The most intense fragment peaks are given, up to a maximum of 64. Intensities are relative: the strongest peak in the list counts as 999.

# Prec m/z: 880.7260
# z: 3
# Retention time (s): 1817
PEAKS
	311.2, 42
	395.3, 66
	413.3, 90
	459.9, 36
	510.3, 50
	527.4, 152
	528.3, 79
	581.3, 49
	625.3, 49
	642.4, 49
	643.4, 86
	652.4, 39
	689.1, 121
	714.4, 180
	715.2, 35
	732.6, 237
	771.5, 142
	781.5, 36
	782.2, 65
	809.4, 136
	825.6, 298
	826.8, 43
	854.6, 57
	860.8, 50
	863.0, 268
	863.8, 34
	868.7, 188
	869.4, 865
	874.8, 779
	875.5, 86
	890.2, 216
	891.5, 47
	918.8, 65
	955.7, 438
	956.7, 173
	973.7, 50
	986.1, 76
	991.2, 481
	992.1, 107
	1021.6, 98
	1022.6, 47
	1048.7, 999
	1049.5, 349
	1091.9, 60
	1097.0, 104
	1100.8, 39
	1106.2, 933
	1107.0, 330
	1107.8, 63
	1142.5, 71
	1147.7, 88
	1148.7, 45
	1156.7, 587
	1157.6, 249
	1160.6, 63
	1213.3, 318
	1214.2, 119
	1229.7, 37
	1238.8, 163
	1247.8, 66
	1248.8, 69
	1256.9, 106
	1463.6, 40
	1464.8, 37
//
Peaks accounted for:
y5 581.3
y6 652.4
y7 781.5
y9^2 510.3
y12^2 689.1
y13 1463.6
y13^2 732.6
y14^2 782.2
y15^2 825.6
y16^2 890.2
y17^2 955.7
y19^2 1048.7
y20^2 1106.2
y21^2 1156.7
y21^3 771.5
y22^2 1213.3
y22^3 809.4
y23^2 1256.9
y20-H2O^2 1097.0
y21-H2O^2 1147.7
b3-H2O 311.2
b4-NH3 413.3
b5-H2O 527.4
b6-NH3 643.4
b7-NH3 714.4
b11-NH3 1160.6
b19-H2O^2 1021.6
b23-H2O^2 1238.8
y18^2 or b9 991.2
parent-H2O^3 874.8
b7-NH3 isotope 715.2
y13 isotope 1464.8
Top hit: QSLTDDAMESVSVEETHEAGTFEK (confidence 99%)
Monoisotopic mass: 2639.1545 Da
Matched intensity: 65%
Observed mass: 2639.156 Da

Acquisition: The biological source of the sample is Eubacterium limosum. Proteins were digested with trypsin. The spectra were recorded on Orbitrap Fusion. Fragment m/z values are accurate only to about 0.5.